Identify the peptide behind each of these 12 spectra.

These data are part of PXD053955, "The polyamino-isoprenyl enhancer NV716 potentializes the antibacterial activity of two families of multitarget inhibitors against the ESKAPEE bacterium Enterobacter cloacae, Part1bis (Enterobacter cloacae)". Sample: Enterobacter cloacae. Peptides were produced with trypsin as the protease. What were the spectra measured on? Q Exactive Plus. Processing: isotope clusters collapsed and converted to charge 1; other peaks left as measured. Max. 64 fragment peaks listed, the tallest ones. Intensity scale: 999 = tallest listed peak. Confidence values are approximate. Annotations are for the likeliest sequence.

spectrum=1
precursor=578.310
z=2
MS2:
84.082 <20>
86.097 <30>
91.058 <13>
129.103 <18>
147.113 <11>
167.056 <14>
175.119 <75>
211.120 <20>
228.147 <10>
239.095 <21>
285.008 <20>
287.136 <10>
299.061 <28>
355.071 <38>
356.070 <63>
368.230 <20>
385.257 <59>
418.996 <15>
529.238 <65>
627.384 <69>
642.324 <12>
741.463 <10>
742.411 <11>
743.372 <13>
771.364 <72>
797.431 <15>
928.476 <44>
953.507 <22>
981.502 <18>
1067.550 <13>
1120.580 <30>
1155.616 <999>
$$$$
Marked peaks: 175.119 y1; 385.257 y3; 627.384 y5; 742.411 y6; 928.476 y8; 228.147 b2; 529.238 b5; 642.324 b6; 771.364 b7; 981.502 b9; 368.230 y3-17; 1067.550 y9-17; 211.120 b2-17; 743.372 a7; 953.507 a9; 1155.616 p; 86.097 imm. L/I
Match: ARGEDIEPLR 0.99
Protein match: Serine--tRNA ligase (serS, A0A7H8UIK7)

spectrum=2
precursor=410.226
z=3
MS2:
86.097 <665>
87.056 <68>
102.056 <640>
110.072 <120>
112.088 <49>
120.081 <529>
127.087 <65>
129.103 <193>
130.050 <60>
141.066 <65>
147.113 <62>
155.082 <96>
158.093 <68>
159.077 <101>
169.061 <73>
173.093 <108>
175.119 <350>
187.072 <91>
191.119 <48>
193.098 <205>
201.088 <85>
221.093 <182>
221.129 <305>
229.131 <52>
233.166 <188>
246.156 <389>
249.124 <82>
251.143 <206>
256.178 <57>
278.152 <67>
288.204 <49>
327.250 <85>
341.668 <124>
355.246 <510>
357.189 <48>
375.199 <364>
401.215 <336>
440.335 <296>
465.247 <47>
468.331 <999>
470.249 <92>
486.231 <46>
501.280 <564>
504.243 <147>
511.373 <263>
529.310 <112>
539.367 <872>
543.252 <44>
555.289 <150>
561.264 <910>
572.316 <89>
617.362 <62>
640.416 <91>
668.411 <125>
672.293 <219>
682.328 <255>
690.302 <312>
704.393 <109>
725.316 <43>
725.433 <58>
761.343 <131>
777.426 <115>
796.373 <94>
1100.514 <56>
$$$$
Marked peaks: 175.119 y1; 246.156 y2; 375.199 y3; 504.243 y4; 561.264 y5; 690.302 y6; 761.343 y7; 256.178 b2; 355.246 b3; 468.331 b4; 539.367 b5; 668.411 b6; 725.433 b7; 158.093 y1-17; 229.131 y2-17; 357.189 y3-18; 486.231 y4-18; 543.252 y5-18; 672.293 y6-18; 327.250 a3; 440.335 a4; 511.373 a5; 640.416 a6; 159.077 EG-28 internal; 169.061 EG-18 internal; 173.093 AE-28 internal; 187.072 EG internal; 201.088 AE internal; 86.097 imm. L/I; 102.056 imm. E; 112.088 imm. R-17
Match: RVVLAEGEEAR 0.99

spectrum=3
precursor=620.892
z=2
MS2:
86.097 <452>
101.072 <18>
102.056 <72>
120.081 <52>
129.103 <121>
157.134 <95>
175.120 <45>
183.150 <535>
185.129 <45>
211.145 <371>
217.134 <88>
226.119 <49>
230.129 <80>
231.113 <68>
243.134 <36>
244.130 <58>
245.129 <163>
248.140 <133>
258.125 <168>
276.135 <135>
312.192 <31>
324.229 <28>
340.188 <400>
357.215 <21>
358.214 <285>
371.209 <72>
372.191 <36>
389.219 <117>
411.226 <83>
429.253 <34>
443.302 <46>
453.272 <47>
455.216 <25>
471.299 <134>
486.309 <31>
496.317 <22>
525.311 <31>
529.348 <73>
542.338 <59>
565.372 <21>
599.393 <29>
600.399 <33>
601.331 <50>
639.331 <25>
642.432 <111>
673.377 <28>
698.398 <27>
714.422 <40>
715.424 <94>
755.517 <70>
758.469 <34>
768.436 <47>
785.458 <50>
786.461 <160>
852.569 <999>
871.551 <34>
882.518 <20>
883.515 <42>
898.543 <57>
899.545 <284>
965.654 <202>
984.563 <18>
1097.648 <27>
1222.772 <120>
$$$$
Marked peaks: 175.120 y1; 529.348 y4; 642.432 y5; 755.517 y6; 852.569 y7; 965.654 y8; 276.135 b2; 389.219 b3; 258.125 b2-18; 371.209 b3-18; 372.191 b3-17; 101.072 a1; 248.140 a2; 324.229 LPL internal; 358.214 FLP internal; 471.299 FLPL internal; 565.372 PLIQL internal; 86.097 imm. L/I; 120.081 imm. F
Match: QFLPLIQLLR 0.99

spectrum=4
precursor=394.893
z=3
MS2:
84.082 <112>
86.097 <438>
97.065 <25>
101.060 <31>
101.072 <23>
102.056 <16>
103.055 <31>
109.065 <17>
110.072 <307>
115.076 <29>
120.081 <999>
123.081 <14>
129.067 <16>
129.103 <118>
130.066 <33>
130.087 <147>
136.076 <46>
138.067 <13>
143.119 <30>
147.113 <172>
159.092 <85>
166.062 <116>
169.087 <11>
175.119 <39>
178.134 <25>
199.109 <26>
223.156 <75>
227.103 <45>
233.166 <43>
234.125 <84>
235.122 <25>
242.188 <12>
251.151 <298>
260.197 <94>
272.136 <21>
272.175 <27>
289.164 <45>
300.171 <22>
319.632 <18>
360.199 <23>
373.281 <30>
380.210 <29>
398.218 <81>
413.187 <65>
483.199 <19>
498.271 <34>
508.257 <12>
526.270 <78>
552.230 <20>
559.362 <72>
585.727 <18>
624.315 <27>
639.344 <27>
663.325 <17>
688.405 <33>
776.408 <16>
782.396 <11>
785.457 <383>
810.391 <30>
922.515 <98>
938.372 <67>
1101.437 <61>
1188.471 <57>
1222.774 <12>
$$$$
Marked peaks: 147.113 y1; 260.197 y2; 373.281 y3; 559.362 y4; 688.405 y5; 785.457 y6; 922.515 y7; 398.218 b3; 624.315 b5; 810.391 b6; 129.103 y1-18; 130.087 y1-17; 242.188 y2-18; 380.210 b3-18; 233.166 a2; 782.396 a6; 199.109 PE-28 internal; 223.156 LH-28 internal; 227.103 PE internal; 251.151 LH internal; 272.175 WL-28 internal; 300.171 WL internal; 526.270 PEWL internal; 84.082 imm. K-17; 86.097 imm. L/I; 102.056 imm. E; 110.072 imm. H; 120.081 imm. F; 159.092 imm. W
Match: FLHPEWLLK 0.99
Protein match: Ribosomal RNA small subunit methyltransferase B (rsmB, A0A7H8UC90)

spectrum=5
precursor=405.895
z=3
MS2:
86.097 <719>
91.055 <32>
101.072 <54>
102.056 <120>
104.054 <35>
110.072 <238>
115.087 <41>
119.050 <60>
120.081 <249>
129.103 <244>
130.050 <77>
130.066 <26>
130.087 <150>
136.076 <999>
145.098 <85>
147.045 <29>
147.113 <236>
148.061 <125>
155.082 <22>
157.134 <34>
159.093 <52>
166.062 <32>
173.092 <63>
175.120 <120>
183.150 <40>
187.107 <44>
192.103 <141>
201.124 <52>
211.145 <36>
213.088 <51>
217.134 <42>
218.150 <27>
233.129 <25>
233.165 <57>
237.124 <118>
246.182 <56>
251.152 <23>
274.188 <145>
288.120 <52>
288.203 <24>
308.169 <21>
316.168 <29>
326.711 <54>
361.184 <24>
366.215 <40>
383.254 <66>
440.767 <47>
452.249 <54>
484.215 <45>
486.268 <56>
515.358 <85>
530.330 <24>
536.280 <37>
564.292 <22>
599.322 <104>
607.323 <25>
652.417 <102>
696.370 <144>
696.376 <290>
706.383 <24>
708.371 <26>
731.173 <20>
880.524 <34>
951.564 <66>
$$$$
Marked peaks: 147.113 y1; 246.182 y2; 515.358 y5; 652.417 y6; 326.711 y6^2+; 383.254 y7^2+; 880.524 y8; 440.767 y8^2+; 951.564 y9; 129.103 y1-18; 130.087 y1-17; 237.124 a2; 145.098 TA-28 internal; 155.082 TA-18 internal; 173.092 TA internal; 251.152 LH internal; 288.120 TAD internal; 86.097 imm. L/I; 110.072 imm. H; 136.076 imm. Y
Match: YTADLHGLVVK 0.99
Protein match: 50S ribosomal protein L7/L12-serine acetyltransferase (rimL, A0A7H8UI70)

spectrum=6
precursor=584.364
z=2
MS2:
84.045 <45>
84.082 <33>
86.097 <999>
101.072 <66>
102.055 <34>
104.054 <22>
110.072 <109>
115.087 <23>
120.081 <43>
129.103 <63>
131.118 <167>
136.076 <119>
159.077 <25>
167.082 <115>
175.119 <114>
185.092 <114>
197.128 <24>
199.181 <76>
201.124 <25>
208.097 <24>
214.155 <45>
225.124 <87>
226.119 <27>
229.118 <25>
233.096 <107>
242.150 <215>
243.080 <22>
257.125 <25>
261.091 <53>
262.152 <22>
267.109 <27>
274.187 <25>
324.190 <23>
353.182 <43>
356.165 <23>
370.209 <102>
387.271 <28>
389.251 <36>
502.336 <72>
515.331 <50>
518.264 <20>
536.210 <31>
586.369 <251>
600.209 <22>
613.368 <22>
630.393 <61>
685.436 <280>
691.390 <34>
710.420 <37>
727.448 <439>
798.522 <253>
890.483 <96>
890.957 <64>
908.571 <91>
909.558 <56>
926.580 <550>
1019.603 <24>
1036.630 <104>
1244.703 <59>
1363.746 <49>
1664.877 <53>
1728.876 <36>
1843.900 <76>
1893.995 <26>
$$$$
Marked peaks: 175.119 y1; 274.187 y2; 387.271 y3; 515.331 y4; 586.369 y5; 685.436 y6; 798.522 y7; 926.580 y8; 242.150 b2; 370.209 b3; 909.558 y8-17; 225.124 b2-17; 353.182 b3-17; 214.155 a2; 257.125 QQ internal; 84.045 imm. Q-17; 86.097 imm. L/I; 101.072 imm. Q
Match: LQQLVAQLVR 0.99

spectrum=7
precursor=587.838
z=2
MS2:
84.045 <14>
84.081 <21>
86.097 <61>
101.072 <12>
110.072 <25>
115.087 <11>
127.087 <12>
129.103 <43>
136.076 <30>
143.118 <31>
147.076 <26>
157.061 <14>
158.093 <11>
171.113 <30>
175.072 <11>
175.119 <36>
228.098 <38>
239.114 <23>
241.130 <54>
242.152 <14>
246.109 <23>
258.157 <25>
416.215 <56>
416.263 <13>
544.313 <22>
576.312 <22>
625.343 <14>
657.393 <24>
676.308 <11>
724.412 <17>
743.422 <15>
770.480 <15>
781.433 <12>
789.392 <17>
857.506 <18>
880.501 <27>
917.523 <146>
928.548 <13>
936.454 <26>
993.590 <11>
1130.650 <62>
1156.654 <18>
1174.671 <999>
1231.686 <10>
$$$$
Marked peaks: 175.119 y1; 917.523 y8; 258.157 b2; 743.422 b6; 158.093 y1-17; 241.130 b2-17; 1174.671 p; 84.045 imm. Q-17; 86.097 imm. L/I; 101.072 imm. Q
Match: TRPFQLVTGR 0.90

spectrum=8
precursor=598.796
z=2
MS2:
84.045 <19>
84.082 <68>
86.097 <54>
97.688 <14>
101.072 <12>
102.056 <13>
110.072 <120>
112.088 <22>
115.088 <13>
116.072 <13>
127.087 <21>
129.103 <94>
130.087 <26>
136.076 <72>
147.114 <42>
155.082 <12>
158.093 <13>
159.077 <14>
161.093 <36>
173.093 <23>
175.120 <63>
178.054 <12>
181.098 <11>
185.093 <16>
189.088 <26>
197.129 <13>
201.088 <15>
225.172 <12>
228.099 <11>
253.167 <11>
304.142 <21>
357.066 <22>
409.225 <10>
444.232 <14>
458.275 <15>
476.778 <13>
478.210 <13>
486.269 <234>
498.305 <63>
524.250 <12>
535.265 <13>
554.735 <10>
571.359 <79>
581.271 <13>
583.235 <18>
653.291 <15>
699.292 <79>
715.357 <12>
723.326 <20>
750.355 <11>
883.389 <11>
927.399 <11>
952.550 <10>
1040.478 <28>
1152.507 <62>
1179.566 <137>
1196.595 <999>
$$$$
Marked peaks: 175.120 y1; 699.292 y6; 927.399 y8; 1040.478 y9; 498.305 b4; 715.357 b6; 158.093 y1-17; 253.167 b2-17; 1196.595 p; 86.097 imm. L/I; 112.088 imm. R-17; 136.076 imm. Y
Match: RIIDGC(cam)YGSR 0.90
Protein match: Uncharacterized protein (HWQ14_14685, A0A7H8UG53)

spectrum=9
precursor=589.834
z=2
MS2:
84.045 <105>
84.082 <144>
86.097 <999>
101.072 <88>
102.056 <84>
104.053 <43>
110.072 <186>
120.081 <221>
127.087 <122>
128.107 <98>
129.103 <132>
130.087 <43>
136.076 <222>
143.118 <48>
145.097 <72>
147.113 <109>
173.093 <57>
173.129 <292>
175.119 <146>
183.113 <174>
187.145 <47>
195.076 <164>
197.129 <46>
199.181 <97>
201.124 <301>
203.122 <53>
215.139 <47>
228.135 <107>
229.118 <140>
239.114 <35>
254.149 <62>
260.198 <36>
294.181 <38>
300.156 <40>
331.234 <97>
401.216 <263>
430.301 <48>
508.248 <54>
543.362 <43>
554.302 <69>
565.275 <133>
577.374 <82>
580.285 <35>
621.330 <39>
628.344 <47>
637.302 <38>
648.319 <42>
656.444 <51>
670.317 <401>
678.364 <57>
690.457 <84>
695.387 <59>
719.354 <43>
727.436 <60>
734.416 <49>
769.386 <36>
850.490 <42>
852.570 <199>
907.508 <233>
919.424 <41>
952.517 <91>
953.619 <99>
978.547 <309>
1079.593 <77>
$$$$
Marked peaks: 147.113 y1; 260.198 y2; 331.234 y3; 430.301 y4; 577.374 y5; 690.457 y6; 850.490 y7; 907.508 y8; 978.547 y9; 1079.593 y10; 201.124 b2; 129.103 y1-18; 130.087 y1-17; 183.113 b2-18; 254.149 b3-18; 173.129 a2; 145.097 TA-28 internal; 173.093 TA internal; 84.082 imm. K-17; 86.097 imm. L/I; 120.081 imm. F
Match: VTAGC(cam)LFVALK 0.99
Protein match: UDP-N-acetylmuramoyl-tripeptide--D-alanyl-D-alanine ligase (murF, A0AA42QVY6)

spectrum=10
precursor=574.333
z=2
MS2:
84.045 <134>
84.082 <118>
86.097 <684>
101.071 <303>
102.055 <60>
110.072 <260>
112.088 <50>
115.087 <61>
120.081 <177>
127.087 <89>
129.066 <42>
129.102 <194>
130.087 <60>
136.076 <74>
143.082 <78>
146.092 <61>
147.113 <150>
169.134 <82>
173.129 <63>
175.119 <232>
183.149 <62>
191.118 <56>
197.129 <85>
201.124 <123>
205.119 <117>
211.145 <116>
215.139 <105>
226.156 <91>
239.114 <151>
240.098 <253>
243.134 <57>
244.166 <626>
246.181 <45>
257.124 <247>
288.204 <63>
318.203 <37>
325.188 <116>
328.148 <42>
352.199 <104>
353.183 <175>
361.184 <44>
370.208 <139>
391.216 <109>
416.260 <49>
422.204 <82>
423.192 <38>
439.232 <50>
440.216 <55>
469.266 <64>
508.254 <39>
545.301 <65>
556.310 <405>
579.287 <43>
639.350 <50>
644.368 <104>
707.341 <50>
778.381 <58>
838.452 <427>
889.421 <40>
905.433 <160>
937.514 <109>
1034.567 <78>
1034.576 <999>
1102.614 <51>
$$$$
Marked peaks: 175.119 y1; 288.204 y2; 416.260 y4; 545.301 y5; 644.368 y6; 391.216 y7^2+; 838.452 y8; 937.514 y9; 469.266 y9^2+; 1034.576 y10; 211.145 b2; 183.149 a2; 84.045 imm. E-18; 86.097 imm. L/I; 102.055 imm. E; 110.072 imm. H; 112.088 imm. R-17
Match: IPVGHVEAGLR 0.99

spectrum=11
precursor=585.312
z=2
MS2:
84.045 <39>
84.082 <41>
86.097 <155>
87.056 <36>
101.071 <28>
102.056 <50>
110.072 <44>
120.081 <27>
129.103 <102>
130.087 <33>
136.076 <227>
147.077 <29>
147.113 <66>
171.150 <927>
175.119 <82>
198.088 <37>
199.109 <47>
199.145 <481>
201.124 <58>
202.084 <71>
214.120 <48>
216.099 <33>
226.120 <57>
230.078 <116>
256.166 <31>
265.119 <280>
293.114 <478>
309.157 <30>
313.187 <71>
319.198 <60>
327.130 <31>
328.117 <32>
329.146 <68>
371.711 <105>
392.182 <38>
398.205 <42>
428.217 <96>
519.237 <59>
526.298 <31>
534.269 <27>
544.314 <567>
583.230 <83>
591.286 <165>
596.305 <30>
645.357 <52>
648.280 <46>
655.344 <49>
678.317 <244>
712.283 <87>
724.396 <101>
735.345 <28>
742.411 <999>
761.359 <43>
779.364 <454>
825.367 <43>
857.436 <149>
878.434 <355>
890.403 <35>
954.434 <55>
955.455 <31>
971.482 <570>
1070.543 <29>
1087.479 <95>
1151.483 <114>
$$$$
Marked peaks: 147.113 y1; 319.198 y3; 544.314 y5; 645.357 y6; 742.411 y7; 371.711 y7^2+; 857.436 y8; 971.482 y9; 1070.543 y10; 199.145 b2; 313.187 b3; 428.217 b4; 129.103 y1-18; 130.087 y1-17; 201.124 y2-17; 526.298 y5-18; 724.396 y7-18; 171.150 a2; 199.109 PT internal; 202.084 ND-28 internal; 214.120 VN internal; 226.120 PQ internal; 230.078 ND internal; 327.130 NDP internal; 329.146 VND internal; 398.205 PQTA internal; 596.305 PTPQTA internal; 84.045 imm. Q-17; 84.082 imm. K-17; 87.056 imm. N; 101.071 imm. Q
Match: VVNDPTPQTAK 0.99

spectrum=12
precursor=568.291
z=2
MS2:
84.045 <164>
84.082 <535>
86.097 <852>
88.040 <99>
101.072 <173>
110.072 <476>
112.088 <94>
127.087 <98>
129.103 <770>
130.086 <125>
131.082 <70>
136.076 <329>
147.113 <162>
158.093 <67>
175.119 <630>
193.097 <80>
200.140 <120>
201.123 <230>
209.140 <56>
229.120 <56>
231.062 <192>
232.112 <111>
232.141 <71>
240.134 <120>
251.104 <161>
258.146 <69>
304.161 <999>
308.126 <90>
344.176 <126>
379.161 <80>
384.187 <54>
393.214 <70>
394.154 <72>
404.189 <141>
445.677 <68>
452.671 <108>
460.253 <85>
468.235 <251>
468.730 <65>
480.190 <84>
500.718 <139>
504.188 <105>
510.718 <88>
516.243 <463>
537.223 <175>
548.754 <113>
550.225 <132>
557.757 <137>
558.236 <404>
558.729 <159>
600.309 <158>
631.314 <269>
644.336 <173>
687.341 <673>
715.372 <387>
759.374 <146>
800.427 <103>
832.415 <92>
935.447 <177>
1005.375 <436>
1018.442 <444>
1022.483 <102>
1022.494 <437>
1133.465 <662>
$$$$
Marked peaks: 175.119 y1; 304.161 y2; 516.243 y4; 644.336 y5; 715.372 y6; 935.447 y8; 468.235 y8^2+; 1022.494 y9; 201.123 b2; 258.146 b3; 832.415 b8; 158.093 y1-17; 240.134 b3-18; 308.126 SGY internal; 379.161 SGYA internal; 460.253 YAKP internal; 84.045 imm. E-18; 84.082 imm. K-17; 86.097 imm. L/I; 88.040 imm. D; 112.088 imm. R-17; 136.076 imm. Y
Match: LSGYAKPDER 0.99